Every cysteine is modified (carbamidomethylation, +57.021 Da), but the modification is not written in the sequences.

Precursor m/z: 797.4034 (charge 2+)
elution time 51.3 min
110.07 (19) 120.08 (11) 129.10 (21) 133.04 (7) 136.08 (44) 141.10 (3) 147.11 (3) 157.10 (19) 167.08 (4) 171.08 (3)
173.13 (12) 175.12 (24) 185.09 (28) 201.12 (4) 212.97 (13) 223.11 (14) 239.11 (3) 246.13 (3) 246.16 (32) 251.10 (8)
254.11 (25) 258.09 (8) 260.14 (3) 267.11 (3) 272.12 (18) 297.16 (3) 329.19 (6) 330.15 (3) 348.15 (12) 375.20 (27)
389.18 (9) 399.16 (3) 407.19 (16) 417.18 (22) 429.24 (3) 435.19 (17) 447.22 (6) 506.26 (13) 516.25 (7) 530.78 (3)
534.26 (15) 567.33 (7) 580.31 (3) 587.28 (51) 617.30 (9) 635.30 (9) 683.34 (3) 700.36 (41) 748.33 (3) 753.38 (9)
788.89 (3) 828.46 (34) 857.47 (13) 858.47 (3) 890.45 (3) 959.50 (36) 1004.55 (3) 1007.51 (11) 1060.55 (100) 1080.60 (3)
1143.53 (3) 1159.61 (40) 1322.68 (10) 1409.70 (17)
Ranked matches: {"SPSYVTMKLPDEAR": "99%"}
Modified residues: none
Formula: C69H112N18O23S
Theoretical neutral mass: 1592.7868 Da
Precursor error: +3.4 ppm
Intensity explained: 82%
Backbone bonds with an ion: 11 of 13
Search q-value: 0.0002
Organism: Dreissena polymorpha
Observed mass: 1592.792 Da
Explained peaks: 136.08 (imm(Y)), 157.10 (a2+), 167.08 (b2-H2O+), 173.13 (internal VT-CO), 175.12 (y1+), 185.09 (b2+), 201.12 (internal VT), 223.11 (internal SY-CO), 246.16 (y2+), 251.10 (internal SY), 254.11 (b3-H2O+), 260.14 (internal MK), 272.12 (b3+), 330.15 (internal PSY-H2O), 348.15 (internal PSY), 375.20 (y3+), 407.19 (a4+), 417.18 (b4-H2O+), 435.19 (b4+), 447.22 (internal PSYV), 506.26 (a5+), 516.25 (b5-H2O+), 530.78 (y9++), 534.26 (b5+), 580.31 (y10++), 587.28 (y5+), 617.30 (b6-H2O+), 635.30 (b6+), 700.36 (y6+), 748.33 (b7-H2O+), 788.89 (precursor-NH3++), 828.46 (y7+), 959.50 (y8+), 1007.51 (b9+), 1060.55 (y9+), 1159.61 (y10+), 1322.68 (y11+), 1409.70 (y12+)

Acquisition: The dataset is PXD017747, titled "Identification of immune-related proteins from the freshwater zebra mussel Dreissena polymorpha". Derived from Dreissena polymorpha. Protease used: trypsin. Measurements were performed with Q Exactive HF as the instrument.